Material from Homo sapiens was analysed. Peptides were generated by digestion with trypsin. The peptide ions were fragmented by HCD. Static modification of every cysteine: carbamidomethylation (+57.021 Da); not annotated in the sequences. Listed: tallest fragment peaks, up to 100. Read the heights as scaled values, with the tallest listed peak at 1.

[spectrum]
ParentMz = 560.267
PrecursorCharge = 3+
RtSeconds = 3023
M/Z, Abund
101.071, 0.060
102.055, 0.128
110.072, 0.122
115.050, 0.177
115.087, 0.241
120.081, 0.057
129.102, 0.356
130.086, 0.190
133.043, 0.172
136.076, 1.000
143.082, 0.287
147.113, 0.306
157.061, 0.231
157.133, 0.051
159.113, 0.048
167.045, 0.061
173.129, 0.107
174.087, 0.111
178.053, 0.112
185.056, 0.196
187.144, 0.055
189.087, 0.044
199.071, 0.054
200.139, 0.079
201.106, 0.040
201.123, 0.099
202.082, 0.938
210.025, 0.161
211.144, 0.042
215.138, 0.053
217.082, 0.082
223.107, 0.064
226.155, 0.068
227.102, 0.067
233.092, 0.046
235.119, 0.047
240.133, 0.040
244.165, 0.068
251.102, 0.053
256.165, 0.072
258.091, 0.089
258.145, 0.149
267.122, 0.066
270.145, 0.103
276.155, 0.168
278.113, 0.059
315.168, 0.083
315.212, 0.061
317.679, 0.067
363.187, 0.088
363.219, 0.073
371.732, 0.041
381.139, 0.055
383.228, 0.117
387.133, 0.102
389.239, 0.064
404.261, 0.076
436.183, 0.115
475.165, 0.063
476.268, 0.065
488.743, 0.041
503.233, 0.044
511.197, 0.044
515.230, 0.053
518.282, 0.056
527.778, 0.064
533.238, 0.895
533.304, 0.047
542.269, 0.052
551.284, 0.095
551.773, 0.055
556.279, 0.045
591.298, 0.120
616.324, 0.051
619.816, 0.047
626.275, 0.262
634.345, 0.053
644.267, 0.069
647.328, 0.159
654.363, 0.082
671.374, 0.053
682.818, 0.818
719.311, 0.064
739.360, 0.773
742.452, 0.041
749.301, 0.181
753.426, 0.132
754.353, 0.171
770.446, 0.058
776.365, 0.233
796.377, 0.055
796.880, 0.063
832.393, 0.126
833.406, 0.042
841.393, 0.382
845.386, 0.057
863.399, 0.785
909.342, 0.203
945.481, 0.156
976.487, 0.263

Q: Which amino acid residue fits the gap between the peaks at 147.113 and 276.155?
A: The gap equals 129.042 and corresponds to glutamate (E), which has a residue mass of 129.043.

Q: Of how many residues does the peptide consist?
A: Number of residues: 14.

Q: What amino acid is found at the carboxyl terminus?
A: Lysine, written K.

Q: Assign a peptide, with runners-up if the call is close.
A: SNIIRSVCSEPCEK
Chance of being right: 99%

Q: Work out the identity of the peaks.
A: 147.113 (y(1)+), 276.155 (y(2)+), 436.183 (y(3)+), 533.238 (y(4)+), 267.122 (y(4)++), 909.342 (y(7)+), 626.275 (y(10)++), 682.818 (y(11)++), 739.360 (y(12)++), 796.377 (y(13)++), 202.082 (b(2)+), 315.168 (b(3)+), 770.446 (b(7)+), 129.102 (y(1)-H2O+), 130.086 (y(1)-NH3+), 258.145 (y(2)-H2O+), 515.230 (y(4)-H2O+), 644.267 (y(5)-H2O+), 185.056 (b(2)-NH3+), 753.426 (b(7)-NH3+), 174.087 (a(2)+), 742.452 (a(7)+), 189.087 (internal SE-CO), 199.071 (internal SE-H2O), 217.082 (internal SE), 227.102 (internal EP), 258.091 (internal PC), 387.133 (internal EPC), 102.055 (imm. E), 133.043 (imm. C(cam)), 796.880 (y(13)++ isotope)
Another precursor seems to contribute: AALSEEELEK/2 at m/z 559.78, with 143.082 (b(2)+), 256.165 (b(3)+), 389.239 (y(3)+), 518.282 (y(4)+), 647.328 (y(5)+), 776.365 (y(6)+), 863.399 (y(7)+), 976.487 (y(8)+)